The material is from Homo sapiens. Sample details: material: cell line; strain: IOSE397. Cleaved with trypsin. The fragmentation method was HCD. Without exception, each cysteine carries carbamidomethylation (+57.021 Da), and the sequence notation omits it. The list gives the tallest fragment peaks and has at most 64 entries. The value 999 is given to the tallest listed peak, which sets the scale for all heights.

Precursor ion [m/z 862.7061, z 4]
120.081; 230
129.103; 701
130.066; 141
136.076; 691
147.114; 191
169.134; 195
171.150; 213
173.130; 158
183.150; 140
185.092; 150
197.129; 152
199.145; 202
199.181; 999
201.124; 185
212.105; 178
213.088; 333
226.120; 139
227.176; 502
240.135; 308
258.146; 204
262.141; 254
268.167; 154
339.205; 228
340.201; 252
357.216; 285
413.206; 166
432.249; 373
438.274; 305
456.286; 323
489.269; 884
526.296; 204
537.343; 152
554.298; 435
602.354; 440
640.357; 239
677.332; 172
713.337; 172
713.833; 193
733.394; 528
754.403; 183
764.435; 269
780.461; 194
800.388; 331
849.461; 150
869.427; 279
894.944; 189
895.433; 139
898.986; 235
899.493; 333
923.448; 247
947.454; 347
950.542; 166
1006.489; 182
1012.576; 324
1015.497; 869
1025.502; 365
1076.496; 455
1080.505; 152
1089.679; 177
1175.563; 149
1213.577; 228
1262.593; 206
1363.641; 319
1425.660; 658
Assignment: ILPNKVDPLVSLM[Oxidation]MVEKVPDSTYEMIGGLDK (0.75) / ILPNKVDPLVSLMM[Oxidation]VEKVPDSTYEMIGGLDK (0.15)
The doubt is over which residue is modified.
Source protein: 26S proteasome regulatory subunit 8 (PSMC5, P62195); Protein positions: 126-156
Annotation, assuming the first:
| m/z | ion |
|---|---|
| 129.103 | y1-H2O |
| 136.076 | Y immonium |
| 147.114 | y1 |
| 199.181 | a2 |
| 227.176 | b2 |
| 262.141 | y2 |
| 340.201 | internal-PNK |
| 357.216 | y3-H2O |
| 432.249 | y4 |
| 438.274 | b4 |
| 456.286 | internal-VEKV |
| 489.269 | y5 |
| 554.298 | internal-PNKVD |
| 602.354 | y6 |
| 713.337 | y13(2+) |
| 713.833 | y13(2+) M+1 |
| 733.394 | y7 |
| 780.461 | b7 |
| 1006.489 | y18(2+) |
| 1025.502 | y9 |
| 1089.679 | b10 |
| 1213.577 | y11 |
| 1425.660 | y13 |